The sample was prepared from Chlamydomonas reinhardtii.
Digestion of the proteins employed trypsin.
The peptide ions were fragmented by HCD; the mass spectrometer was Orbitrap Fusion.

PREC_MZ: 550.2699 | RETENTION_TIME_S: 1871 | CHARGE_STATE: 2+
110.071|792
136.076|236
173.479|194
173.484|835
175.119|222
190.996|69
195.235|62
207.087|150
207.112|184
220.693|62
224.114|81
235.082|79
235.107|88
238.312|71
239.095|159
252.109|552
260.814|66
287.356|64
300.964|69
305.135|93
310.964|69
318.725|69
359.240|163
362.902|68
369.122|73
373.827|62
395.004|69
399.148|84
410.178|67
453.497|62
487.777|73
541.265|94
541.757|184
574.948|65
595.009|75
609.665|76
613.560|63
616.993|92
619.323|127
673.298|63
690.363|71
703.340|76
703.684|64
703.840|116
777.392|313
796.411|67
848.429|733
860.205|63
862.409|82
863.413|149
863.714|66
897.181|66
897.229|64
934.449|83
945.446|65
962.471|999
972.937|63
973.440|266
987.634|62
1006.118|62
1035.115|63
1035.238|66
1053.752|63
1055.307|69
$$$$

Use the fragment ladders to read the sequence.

Neutral precursor mass: 1098.525 Da, from m/z 550.2699 at charge 2+.

y fragments, read from the C-terminus, starting with one water and one proton (19.018):
y1 175.119: +156.101 = R
y3 359.240: +184.121 = tentatively A + L/I, order unknown
y5 619.323: +260.083 = tentatively E + M, order unknown
y6 690.363: +71.040 = A
y7 777.392: +87.029 = S
y8 848.429: +71.037 = A
y9 962.471: +114.042 = N
End of the y ladder to MH+: 137.06 = H

b series, read from the N-terminus, starting from a proton (1.007):
b2 252.109: +251.102 = tentatively H + N, order unknown
b4 410.178: +158.069 = tentatively A + S, or G + T, order unknown

Result: HNASA[gap 260.083][gap 184.121]R, incomplete where a mass is shown.

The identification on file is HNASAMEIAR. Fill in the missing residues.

260.083: ME, 260.083 by calculation
184.121: IA, 184.121 by calculation
The peptide's calculated mass is 1098.524 Da.

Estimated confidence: 99%
Peaks accounted for: 110.07 [imm. H], 175.12 [y1], 224.11 [a2], 235.08 [b2-NH3], 252.11 [b2], 305.14 [b3-H2O], 359.24 [y3], 410.18 [b4], 541.27 [prec-H2O(2+)], 541.76 [prec-NH3(2+)], 619.32 [y5], 690.36 [y6], 777.39 [y7], 848.43 [y8], 945.45 [y9-NH3], 962.47 [y9]